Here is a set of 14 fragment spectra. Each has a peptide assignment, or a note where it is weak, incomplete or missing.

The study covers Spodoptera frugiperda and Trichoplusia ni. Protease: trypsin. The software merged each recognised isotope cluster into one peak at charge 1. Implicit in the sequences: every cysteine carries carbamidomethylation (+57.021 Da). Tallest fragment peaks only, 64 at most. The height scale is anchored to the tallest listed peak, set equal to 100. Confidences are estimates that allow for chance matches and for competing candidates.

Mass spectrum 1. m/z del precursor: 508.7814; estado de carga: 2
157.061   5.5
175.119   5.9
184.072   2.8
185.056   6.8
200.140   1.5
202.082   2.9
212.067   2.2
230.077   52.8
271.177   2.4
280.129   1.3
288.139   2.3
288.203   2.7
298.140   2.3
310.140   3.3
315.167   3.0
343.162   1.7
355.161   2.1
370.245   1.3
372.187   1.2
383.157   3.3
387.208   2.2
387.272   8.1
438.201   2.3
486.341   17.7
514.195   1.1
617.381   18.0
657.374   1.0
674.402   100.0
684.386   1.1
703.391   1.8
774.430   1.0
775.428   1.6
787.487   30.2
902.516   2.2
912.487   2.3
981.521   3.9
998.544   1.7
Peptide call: NN[+0.9840]IGMVVIR (confidence 0.95)
Error: -0.2 ppm
From protein: Small nuclear ribonucleoprotein G (LOC118280594, A0A2H1X0T2)
Organism: Spodoptera frugiperda
Fragment assignments:
175.119,y1+
288.203,y2+
387.272,y3+
486.341,y4+
617.381,y5+
674.402,y6+
787.487,y7+
902.516,y8+
230.077,b2+
343.162,b3+
271.177,y2-NH3+
370.245,y3-NH3+
657.374,y6-NH3+
212.067,b2-H2O+
383.157,b4-NH3+
514.195,b5-NH3+
202.082,a2+
315.167,a3+
288.139,internal GMV
387.208,internal GMVV

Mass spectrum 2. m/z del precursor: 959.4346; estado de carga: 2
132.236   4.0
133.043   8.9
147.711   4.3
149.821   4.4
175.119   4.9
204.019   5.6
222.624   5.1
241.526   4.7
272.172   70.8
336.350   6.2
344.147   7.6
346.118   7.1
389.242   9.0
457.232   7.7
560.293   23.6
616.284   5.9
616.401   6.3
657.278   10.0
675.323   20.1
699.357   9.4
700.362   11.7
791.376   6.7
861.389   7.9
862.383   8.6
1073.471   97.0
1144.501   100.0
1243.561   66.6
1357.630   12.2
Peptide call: NACNTLVAPDADDAWQR with an M+1 precursor (confidence 0.99)
From protein: Uncharacterized protein LOC113499326 isoform X1 (LOC113499326, A0A7E5W4K7)
Organism: Trichoplusia ni
Fragment assignments:
175.119,y1+
560.293,y4+
675.323,y5+
861.389,y7+
1073.471,y9+
1144.501,y10+
1243.561,y11+
346.118,b3+
657.278,b6-NH3+
133.043,Imm-C(cam)

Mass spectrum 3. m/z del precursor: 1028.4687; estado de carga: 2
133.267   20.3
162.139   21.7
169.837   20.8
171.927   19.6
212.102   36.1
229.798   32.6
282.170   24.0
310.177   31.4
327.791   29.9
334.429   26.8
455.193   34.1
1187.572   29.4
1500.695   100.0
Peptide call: PNENTPSEWLNSYVDYK (confidence 0.90)
Error: +0.3 ppm
From protein: H/ACA ribonucleoprotein complex subunit 4-like (LOC113492352, A0A7E5VBG0)
Organism: Trichoplusia ni
Fragment assignments:
310.177,y2+
1187.572,y9+
1500.695,y12+
212.102,b2+
455.193,b4+

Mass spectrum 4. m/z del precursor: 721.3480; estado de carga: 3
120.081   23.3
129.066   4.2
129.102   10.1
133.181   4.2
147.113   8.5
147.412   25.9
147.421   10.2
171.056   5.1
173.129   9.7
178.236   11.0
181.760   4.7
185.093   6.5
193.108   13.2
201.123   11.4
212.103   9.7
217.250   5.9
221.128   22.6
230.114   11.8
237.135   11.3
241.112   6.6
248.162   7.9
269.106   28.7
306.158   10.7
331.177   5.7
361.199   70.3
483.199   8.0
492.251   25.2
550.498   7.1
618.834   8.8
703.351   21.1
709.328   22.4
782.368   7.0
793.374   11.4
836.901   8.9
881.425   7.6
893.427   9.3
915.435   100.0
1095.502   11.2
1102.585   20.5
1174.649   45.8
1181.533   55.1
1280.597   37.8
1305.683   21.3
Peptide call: not identified

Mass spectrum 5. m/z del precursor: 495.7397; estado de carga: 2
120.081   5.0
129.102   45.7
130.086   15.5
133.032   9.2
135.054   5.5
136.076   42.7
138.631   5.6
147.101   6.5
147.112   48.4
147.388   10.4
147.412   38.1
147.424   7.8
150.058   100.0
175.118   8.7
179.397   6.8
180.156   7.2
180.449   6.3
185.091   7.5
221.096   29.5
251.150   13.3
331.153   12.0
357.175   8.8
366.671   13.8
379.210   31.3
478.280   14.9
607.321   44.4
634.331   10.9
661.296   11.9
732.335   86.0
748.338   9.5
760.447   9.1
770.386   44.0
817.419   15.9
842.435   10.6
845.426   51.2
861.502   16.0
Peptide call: LHQVEYAM (confidence 0.99)
Error: +0.8 ppm
Fragment assignments:
150.058,y1+
221.096,y2+
251.150,b2+
379.210,b3+
478.280,b4+
607.321,b5+
770.386,b6+
357.175,internal QVE
136.076,Imm-Y

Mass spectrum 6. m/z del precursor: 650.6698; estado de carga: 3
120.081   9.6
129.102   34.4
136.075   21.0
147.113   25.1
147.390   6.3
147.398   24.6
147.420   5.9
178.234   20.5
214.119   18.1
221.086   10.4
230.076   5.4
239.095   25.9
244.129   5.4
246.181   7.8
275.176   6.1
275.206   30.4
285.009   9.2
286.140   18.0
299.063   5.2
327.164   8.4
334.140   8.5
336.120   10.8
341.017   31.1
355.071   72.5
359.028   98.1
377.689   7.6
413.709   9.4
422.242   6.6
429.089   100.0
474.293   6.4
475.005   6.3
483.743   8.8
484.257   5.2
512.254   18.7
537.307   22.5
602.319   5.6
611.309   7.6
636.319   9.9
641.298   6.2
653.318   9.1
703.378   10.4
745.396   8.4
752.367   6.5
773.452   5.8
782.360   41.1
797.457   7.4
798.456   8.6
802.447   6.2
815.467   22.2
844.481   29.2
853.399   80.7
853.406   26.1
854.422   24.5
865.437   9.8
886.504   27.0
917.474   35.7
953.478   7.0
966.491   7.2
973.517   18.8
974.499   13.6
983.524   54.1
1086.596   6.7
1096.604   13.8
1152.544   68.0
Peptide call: LMDRHEALGEFIFDKK with an M+1 precursor (confidence 0.99)
From protein: Ferritin heavy chain (Fer1HCH, A0A7E5WTY7)
Organism: Trichoplusia ni
Fragment assignments:
147.113,y1+
275.206,y2+
537.307,y4+
797.457,y6+
983.524,y8+
1096.604,y9+
653.318,b5+
327.164,b5++
782.360,b6+
853.399,b7+
966.491,b8+
483.743,b8++
512.254,b9++
1152.544,b10+
129.102,y1-H2O+
641.298,b11-H2O++
334.140,internal GEF
120.081,Imm-F
798.456,y6+ iso1

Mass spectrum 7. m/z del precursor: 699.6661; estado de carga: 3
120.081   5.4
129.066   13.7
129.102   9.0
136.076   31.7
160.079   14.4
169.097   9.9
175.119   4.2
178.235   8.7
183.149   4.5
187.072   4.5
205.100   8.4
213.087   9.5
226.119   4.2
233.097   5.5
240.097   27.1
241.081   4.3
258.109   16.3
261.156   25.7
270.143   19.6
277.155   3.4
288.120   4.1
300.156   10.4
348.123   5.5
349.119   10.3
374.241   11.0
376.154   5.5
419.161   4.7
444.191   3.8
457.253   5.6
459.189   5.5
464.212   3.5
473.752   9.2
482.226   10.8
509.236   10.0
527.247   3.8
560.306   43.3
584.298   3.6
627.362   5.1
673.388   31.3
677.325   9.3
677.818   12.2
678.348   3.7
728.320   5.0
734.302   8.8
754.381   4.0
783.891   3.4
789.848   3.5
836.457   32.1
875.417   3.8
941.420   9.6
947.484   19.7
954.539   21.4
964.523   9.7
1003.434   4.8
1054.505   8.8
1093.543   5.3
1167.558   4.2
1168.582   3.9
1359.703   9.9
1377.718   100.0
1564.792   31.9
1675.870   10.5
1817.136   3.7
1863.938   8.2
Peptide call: EQPATPDYTEQYIGEINK with an M+1 precursor (confidence 0.99)
From protein: Protein lava lamp-like (LOC113508037, A0A7E5X0V2)
Organism: Trichoplusia ni
Fragment assignments:
261.156,y2+
374.241,y3+
560.306,y5+
673.388,y6+
836.457,y7+
964.523,y8+
1093.543,y9+
258.109,b2+
527.247,b5+
1003.434,b9+
129.102,y1-H2O+
947.484,y8-NH3+
473.752,y8-H2O++
240.097,b2-H2O+
241.081,b2-NH3+
509.236,b5-H2O+
270.143,internal PAT
300.156,internal IGE
376.154,internal PDY
482.226,internal PATPD
734.302,internal PDYTEQ
136.076,Imm-Y

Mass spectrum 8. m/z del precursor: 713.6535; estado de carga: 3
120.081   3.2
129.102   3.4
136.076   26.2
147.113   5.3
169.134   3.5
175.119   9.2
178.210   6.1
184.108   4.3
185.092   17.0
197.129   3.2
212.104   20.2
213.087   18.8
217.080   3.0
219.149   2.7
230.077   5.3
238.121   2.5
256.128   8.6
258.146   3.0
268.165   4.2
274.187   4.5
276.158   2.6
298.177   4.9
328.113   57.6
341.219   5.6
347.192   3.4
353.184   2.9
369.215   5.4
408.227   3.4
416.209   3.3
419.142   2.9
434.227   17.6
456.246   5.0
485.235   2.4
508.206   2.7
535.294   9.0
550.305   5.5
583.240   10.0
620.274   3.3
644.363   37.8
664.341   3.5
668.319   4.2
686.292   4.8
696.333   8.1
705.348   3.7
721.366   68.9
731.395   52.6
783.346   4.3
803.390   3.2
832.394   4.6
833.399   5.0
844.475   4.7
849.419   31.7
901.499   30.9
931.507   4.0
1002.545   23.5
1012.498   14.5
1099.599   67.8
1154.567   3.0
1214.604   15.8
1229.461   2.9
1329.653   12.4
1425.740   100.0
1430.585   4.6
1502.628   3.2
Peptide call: DNPNPVASESDYQGENFVR with an M+1 precursor (confidence 0.90)
From protein: Pre-mRNA-splicing factor SLU7 (LOC113499873, A0A7E5W6L4)
Organism: Trichoplusia ni
Fragment assignments:
175.119,y1+
274.187,y2+
535.294,y4+
664.341,y5+
721.366,y6+
849.419,y7+
1012.498,y8+
230.077,b2+
832.394,y7-NH3+
416.209,y7-H2O++
620.274,b6-NH3+
258.146,internal VAS
268.165,internal PVA
408.227,internal PNPV
419.142,internal SESD
120.081,Imm-F
136.076,Imm-Y
833.399,y7-NH3+ iso1

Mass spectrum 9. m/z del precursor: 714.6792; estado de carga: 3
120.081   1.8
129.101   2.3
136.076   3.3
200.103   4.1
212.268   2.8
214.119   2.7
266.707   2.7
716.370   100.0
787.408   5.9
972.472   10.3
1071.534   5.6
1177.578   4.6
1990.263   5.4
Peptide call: GAAASEGPSNEVVNAAPSGSNVR with an M+1 precursor (confidence 0.60); something unlisted (confidence 0.40)
Fragment assignments:
716.370,y7+
787.408,y8+
200.103,b3+
214.119,internal VN

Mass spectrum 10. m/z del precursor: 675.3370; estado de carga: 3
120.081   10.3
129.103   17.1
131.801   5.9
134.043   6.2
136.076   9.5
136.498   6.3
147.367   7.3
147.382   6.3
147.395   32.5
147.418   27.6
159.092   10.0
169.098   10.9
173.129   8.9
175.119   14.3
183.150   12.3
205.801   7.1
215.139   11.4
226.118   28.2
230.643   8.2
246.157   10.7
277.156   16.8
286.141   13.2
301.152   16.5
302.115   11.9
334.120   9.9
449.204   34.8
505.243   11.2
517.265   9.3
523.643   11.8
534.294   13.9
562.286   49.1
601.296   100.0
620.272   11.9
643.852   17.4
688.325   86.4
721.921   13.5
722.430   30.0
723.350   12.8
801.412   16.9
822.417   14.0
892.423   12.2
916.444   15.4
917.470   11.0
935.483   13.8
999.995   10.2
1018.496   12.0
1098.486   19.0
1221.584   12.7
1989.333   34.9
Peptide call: DKPYSFPGLTDLSPEEAR with an M+2 precursor (confidence 0.90)
From protein: Nucleoporin NUP42 (LOC113503862, A0A7E5WM20)
Organism: Trichoplusia ni
Fragment assignments:
175.119,y1+
246.157,y2+
601.296,y5+
301.152,y5++
688.325,y6+
801.412,y7+
916.444,y8+
892.423,b8+
1221.584,b11+
226.118,b2-H2O+
120.081,Imm-F
136.076,Imm-Y

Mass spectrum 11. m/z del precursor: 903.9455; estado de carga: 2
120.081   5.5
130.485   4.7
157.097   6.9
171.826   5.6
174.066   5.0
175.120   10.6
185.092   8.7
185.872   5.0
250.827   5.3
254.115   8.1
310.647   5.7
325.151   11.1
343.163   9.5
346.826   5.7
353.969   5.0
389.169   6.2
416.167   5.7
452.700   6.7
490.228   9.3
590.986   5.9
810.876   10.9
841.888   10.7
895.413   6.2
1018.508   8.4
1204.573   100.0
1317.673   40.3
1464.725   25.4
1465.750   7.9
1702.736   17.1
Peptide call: SPSAFLGENSSLVN[+0.9840]LDR (confidence 0.45); SPSAFLGEN[+0.9840]SSLVNLDR (confidence 0.35); something unlisted (confidence 0.20)
The fragments leave the site open.
Fragment assignments for the leading candidate:
175.120,y1+
1018.508,y9+
1204.573,y11+
1317.673,y12+
1464.725,y13+
185.092,b2+
343.163,b4+
490.228,b5+
254.115,b3-H2O+
325.151,b4-H2O+
157.097,a2+
120.081,Imm-F

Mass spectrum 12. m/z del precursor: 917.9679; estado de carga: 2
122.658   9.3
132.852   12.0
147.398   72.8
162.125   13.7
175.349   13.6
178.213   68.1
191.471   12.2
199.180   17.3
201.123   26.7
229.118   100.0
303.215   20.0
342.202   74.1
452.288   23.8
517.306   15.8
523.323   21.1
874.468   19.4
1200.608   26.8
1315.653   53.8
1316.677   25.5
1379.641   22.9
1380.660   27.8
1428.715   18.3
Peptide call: VELLDGSVM[+15.9949]ELDVDRK with an M+1 precursor (confidence 0.90)
From protein: Protein 4.1 homolog isoform X1 (LOC113494423, A0A7E5VJS5)
Organism: Trichoplusia ni
Fragment assignments:
303.215,y2+
517.306,y4+
874.468,y7+
1379.641,y12+
229.118,b2+
342.202,b3+
1315.653,y12-CH4SO+
201.123,a2+

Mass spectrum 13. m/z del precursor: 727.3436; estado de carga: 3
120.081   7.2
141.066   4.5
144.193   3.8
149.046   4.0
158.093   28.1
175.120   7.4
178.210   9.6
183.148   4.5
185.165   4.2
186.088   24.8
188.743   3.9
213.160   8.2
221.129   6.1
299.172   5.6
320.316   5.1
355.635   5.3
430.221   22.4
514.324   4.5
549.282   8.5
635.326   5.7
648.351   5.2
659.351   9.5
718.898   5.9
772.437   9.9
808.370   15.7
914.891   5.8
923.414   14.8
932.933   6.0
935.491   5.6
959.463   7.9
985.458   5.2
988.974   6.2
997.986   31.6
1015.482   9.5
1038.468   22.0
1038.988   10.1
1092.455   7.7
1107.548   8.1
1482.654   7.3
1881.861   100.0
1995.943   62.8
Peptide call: NAINERPLSFDDCVTW[+15.9949]AR (confidence 0.40); something unlisted (confidence 0.60)
Fragment assignments:
175.120,y1+
549.282,y4+
648.351,y5+
808.370,y6+
923.414,y7+
1482.654,y12+
1881.861,y15+
997.986,y16++
186.088,b2+
299.172,b3+
430.221,y3-H2O+
932.933,y15-NH3++
988.974,y16-H2O++
158.093,a2+
120.081,Imm-F

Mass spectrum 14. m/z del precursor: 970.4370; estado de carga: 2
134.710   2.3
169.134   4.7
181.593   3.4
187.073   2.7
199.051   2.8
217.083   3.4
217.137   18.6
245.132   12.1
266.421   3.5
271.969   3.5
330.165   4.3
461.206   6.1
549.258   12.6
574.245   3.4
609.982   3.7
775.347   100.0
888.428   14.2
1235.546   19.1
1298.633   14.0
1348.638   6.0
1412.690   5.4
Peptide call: IMMSELSEMIPEEEGSK (confidence 0.90)
Error: -1.5 ppm
Fragment assignments:
549.258,y5+
775.347,y7+
888.428,y8+
1235.546,y11+
1348.638,y12+
245.132,b2+
217.137,a2+
187.073,internal EG
217.083,internal SE
330.165,internal SEL
461.206,internal MSEL